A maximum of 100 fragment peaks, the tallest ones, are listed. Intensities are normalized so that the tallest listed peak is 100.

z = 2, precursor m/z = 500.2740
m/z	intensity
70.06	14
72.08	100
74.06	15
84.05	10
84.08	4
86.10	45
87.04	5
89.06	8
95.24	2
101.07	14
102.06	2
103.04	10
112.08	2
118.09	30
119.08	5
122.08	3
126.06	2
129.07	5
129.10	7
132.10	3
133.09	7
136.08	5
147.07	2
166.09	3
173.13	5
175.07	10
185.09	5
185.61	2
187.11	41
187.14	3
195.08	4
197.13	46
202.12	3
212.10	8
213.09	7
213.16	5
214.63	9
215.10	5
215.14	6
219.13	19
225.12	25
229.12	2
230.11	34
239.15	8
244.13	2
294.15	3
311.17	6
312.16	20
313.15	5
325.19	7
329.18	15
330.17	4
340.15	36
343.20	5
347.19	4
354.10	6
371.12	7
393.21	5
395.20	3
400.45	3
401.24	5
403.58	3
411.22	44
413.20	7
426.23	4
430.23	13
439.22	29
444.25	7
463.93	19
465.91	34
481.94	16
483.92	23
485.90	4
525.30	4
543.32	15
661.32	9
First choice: [Gln->pyro-Glu]-QLDVLTQTV [0.99]
Monoisotopic mass: 998.5284 Da | Protein: POC1 centriolar protein homolog A (POC1A, Q8NBT0) | Organism: Homo sapiens
Annotation:
ion	m/z
y(1)	118.09
y(2)	219.13
y(3)	347.19
b(2)	225.12
b(3)	340.15
b(4)	439.22
y(3)-H2O	329.18
y(3)-NH3	330.17
y(4)-H2O	430.23
y(5)-H2O	543.32
a(1)	84.05
a(2)	197.13
a(3)	312.16
a(4)	411.22
internal DV-CO	187.11
internal LT-CO	187.14
internal TQ-CO	202.12
internal TQ-H2O	212.10
internal VL	213.16
internal DV	215.10
internal LT	215.14
internal TQ	230.11
internal LTQ-H2O	325.19
internal LTQ	343.20
internal LTQT	444.25
imm(V)	72.08
imm(T)	74.06
imm(L/I)	86.10
imm(Q)	101.07

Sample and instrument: The sample was obtained from Homo sapiens. Recorded for this sample: extract: MHC class I immunoprecipitated peptides. Proteolytic digestion was not part of the sample preparation. Spectrometer: orbitrap.